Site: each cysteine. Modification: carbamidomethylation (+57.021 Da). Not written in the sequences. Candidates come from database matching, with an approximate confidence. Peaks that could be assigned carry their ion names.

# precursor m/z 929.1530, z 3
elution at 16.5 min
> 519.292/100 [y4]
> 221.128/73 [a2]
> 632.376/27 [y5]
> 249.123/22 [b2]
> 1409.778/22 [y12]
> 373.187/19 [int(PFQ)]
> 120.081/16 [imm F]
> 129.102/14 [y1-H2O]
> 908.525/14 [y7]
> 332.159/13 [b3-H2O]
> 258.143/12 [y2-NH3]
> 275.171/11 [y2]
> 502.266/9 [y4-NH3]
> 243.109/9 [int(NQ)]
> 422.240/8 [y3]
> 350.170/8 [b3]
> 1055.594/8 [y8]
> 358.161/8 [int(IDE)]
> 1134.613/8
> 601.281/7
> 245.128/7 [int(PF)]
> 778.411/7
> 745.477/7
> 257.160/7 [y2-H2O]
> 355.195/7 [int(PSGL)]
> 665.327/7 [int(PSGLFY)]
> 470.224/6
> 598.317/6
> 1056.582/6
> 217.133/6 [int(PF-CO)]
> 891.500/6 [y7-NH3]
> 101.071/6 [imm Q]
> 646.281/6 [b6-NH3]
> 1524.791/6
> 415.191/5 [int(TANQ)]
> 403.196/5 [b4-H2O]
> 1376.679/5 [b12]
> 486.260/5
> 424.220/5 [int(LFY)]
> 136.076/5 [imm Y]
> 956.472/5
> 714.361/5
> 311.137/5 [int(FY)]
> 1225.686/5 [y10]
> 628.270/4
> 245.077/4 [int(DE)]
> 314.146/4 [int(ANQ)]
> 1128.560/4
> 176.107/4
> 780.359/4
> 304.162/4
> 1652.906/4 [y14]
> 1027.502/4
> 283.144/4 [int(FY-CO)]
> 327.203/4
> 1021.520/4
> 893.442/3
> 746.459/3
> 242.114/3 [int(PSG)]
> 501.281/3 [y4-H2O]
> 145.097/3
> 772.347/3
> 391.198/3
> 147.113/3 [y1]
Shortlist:
1. TFTANQIDEIKDPSGLFYILPFQK | 99%
PTMs: none | Formula: C131H197N29O38 | Calculated monoisotopic mass: 2784.4374 Da | Residues whose order the peaks leave open: T1-F2, A4-I10, K11-D12, P13-S14, G15-L16, Y18-I19

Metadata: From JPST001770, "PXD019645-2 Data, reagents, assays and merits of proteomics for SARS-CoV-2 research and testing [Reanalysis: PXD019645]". Cleaved with trypsin. The measurements were made on Orbitrap Fusion Lumos.